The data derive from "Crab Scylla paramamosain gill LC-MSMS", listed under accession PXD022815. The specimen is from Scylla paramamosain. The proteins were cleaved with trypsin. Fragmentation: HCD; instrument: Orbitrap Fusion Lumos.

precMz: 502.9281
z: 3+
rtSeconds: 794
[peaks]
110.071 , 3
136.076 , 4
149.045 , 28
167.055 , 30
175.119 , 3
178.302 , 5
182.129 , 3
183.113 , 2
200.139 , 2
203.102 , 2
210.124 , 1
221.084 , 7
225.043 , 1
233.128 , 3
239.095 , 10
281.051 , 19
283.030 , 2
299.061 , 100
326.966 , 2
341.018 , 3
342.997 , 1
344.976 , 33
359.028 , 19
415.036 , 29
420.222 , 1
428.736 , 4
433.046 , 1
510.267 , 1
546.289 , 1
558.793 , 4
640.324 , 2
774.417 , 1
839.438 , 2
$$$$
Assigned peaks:
y(1)	175.119
y(4)	546.289
y(7)(2+)	428.736
y(8)(2+)	510.267
y(9)(2+)	558.793
y(10)(2+)	640.324
y(7)-17	839.438
y(7)-17(2+)	420.222
b(2)-18	210.124
a(2)	200.139
imm H	110.071
imm Y	136.076
First choice: QVYPYPGRPHHR (fairly high)
PTMs: none
Chemical formula: C69H99N23O16
Mass error: -1.0 ppm
Order taken from the database: Q1-V2, P6-R8, P9-H11